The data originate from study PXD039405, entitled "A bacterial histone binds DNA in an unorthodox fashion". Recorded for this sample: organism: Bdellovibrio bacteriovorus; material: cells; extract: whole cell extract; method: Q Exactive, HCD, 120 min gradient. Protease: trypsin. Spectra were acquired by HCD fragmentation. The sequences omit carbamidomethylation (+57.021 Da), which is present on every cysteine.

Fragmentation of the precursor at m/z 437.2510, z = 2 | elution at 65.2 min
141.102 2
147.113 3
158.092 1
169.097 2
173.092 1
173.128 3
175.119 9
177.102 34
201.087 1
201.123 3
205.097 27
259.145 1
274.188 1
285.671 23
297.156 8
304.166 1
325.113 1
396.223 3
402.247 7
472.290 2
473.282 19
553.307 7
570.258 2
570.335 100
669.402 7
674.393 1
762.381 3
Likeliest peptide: GFVPAQVR
Probability: 99%
Chemical formula: C40H64N12O10 | Monoisotopic mass: 872.4868 Da | Precursor error: +0.7 ppm | Bond coverage: 6 of 7 | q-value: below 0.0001 | Source protein: EfeO-type cupredoxin-like domain-containing protein (B9G79_14545, A0A1Z3NDI5) | Neutral mass: 872.487 Da
Explained peaks:
mz,ion
141.102,internal-PA-CO
158.092,y1-NH3
169.097,internal-PA
175.119,y1
177.102,a2
205.097,b2
274.188,y2
285.671,y5++
297.156,internal-PAQ
304.166,b3
396.223,internal-VPAQ
402.247,y3
473.282,y4
553.307,y5-NH3
570.335,y5
669.402,y6